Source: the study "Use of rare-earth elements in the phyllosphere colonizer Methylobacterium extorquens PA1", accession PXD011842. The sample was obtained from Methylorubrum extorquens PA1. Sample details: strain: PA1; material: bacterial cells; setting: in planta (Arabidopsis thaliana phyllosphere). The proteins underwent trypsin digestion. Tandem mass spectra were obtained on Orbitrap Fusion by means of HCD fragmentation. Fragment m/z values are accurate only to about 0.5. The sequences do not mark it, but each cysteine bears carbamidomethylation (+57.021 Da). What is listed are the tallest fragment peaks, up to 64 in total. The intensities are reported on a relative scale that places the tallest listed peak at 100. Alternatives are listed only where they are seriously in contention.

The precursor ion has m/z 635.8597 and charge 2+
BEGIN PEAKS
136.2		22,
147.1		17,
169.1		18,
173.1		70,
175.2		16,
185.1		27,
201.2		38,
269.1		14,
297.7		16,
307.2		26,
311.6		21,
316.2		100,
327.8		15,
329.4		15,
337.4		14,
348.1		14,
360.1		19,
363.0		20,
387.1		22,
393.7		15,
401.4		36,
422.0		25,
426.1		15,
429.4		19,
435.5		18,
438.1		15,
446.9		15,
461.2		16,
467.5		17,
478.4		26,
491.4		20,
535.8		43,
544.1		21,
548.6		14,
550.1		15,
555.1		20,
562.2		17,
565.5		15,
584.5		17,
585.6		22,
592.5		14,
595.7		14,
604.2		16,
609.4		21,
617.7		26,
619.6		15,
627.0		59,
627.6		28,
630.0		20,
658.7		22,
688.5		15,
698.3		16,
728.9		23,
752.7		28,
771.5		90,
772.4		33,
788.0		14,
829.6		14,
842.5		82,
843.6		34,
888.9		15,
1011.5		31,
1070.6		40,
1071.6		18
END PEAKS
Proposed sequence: TVDIAGAVRKPGS
Assignment confidence: 0.99
Mass error: +0.6 ppm
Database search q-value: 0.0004
Source protein: Putative aliphatic sulfonates-binding protein (KEC54_18745, A0AAX3WD79)
Position in protein: 312-324
Neutral mass: 1269.705 Da
Labelled peaks:
BEGIN PEAKS
136.2		22 (?),
147.1		17 (?),
169.1		18 (?),
173.1		70 (a2+),
175.2		16 (?),
185.1		27 (?),
201.2		38 (b2+),
269.1		14 (?),
297.7		16 (?),
307.2		26 (?),
311.6		21 (?),
316.2		100 (b3+),
327.8		15 (?),
329.4		15 (?),
337.4		14 (?),
348.1		14 (?),
360.1		19 (?),
363.0		20 (?),
387.1		22 (?),
393.7		15 (?),
401.4		36 (?),
422.0		25 (y9++),
426.1		15 (?),
429.4		19 (b4+),
435.5		18 (?),
438.1		15 (?),
446.9		15 (?),
461.2		16 (?),
467.5		17 (?),
478.4		26 (y10++),
491.4		20 (?),
535.8		43 (y11++),
544.1		21 (?),
548.6		14 (?),
550.1		15 (?),
555.1		20 (?),
562.2		17 (?),
565.5		15 (?),
584.5		17 (?),
585.6		22 (y12++),
592.5		14 (?),
595.7		14 (?),
604.2		16 (?),
609.4		21 (?),
617.7		26 (?),
619.6		15 (?),
627.0		59 (parent-H2O++),
627.6		28 (?),
630.0		20 (?),
658.7		22 (?),
688.5		15 (?),
698.3		16 (?),
728.9		23 (?),
752.7		28 (?),
771.5		90 (y8+),
772.4		33 (y8+ iso1),
788.0		14 (?),
829.6		14 (?),
842.5		82 (y9+),
843.6		34 (y9+ iso1),
888.9		15 (?),
1011.5		31 (b10+),
1070.6		40 (y11+),
1071.6		18 (y11+ iso1)
END PEAKS